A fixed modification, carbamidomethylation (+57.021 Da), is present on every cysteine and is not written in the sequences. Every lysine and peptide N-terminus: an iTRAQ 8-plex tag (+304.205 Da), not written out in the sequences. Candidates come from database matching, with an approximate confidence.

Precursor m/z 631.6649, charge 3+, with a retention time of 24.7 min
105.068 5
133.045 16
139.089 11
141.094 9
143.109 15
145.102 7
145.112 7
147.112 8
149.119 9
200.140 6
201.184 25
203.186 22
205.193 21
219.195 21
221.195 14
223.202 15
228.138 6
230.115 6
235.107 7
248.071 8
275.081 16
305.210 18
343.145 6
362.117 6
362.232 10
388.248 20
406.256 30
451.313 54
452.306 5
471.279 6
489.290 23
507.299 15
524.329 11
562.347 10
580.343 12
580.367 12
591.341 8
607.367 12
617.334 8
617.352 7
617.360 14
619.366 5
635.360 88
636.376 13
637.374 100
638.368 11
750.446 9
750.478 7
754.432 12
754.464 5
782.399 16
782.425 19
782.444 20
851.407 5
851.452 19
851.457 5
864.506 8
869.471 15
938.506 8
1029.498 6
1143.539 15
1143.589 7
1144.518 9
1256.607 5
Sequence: TTQFSCNLGEK, probability 99%
Formula: C67[13C]14H133N21[15N]2O26S
Monoisotopic mass: 1891.9923 Da
Mass error: -10.3 ppm
Matched intensity: 52%
Bonds covered: 10 of 10
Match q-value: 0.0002
Observed mass: 1891.973 Da
Order taken from the database: none
Annotation: internal FS 235.11; internal SC 248.07; internal CN 275.08; cleaved tag 305.21; b1 406.26; y1 451.31; b2-H2O 489.29; b2 507.30; y2-H2O 562.35; y2 580.37; a3 607.37; b3-H2O 617.35; y3-H2O 619.37; b3 635.36; y3 637.37; y4 750.48; a4 754.43; b4 782.44; b5-H2O 851.46; y5 864.51; b5 869.47; b6 1029.50; b7 1143.54; b8 1256.61

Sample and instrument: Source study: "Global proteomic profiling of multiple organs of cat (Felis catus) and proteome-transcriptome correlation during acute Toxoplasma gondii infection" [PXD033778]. Sample origin: Felis catus. Sample conditions: time: 7 days post-infection. Proteolysis: trypsin. Acquisition was done on TripleTOF 5600.